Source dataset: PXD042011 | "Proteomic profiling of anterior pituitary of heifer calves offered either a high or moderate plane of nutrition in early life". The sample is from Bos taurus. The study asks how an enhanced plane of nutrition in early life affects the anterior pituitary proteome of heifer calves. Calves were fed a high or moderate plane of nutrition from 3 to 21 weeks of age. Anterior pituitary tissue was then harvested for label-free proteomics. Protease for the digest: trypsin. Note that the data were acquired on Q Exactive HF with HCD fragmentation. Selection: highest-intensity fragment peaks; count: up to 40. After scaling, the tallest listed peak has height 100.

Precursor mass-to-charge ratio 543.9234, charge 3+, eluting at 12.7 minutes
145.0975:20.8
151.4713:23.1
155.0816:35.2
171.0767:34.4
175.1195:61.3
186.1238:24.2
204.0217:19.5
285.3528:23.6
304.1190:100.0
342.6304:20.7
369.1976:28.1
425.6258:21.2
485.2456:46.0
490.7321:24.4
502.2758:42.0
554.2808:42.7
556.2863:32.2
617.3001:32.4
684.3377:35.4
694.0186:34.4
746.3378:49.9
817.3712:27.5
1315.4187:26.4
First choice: [Carbamidomethyl]-ARAEAQEAEDQQAR
Estimated confidence: 70%
Other contenders: none of these (30%)
Marked peaks: 175.1195 is y1, 502.2758 is y4, 617.3001 is y5, 746.3378 is y6, 817.3712 is y7, 485.2456 is b4, 556.2863 is b5, 684.3377 is b6